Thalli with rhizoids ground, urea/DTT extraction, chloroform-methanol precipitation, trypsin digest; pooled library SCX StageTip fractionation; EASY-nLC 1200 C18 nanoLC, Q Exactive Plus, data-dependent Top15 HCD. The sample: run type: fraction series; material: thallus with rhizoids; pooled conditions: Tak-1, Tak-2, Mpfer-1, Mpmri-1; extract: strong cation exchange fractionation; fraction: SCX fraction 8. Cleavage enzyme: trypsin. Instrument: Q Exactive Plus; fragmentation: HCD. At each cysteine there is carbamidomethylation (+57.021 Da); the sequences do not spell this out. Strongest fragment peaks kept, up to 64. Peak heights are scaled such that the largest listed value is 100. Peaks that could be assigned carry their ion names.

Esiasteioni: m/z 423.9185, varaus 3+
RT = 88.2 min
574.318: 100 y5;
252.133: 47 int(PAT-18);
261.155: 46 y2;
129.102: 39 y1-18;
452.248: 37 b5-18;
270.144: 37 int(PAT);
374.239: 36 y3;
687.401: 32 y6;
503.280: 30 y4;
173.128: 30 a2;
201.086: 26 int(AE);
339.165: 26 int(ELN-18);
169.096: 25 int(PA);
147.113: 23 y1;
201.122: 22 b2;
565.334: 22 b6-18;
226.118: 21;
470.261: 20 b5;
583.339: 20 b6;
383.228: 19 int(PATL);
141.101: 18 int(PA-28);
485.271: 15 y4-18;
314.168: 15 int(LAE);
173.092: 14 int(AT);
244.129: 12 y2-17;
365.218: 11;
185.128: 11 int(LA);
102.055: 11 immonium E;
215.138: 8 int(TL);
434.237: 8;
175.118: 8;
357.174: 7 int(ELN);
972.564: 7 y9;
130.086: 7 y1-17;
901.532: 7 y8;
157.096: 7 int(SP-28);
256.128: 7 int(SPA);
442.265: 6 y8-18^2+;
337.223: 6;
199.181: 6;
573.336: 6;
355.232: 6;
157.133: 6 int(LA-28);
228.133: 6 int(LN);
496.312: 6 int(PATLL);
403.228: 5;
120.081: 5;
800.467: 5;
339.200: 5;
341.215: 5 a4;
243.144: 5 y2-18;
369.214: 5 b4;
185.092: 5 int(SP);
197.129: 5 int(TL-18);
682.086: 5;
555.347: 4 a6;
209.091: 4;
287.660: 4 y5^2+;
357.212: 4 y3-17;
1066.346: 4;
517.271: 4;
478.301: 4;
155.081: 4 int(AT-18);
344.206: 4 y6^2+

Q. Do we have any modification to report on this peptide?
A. No.

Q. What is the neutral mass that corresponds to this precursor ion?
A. Computed: 1268.734 Da. Method: (m/z − 1.00728) × 3.

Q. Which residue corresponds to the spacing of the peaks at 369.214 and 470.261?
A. The spacing comes out at 101.047. That corresponds to threonine (T), residue mass 101.048.

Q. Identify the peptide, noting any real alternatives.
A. ISPATLLAELNK 0.99

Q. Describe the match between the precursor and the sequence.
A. The m/z should be 423.9186 in theory, so the error is -0.3 ppm.

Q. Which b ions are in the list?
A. b2, b4, b5 and b6.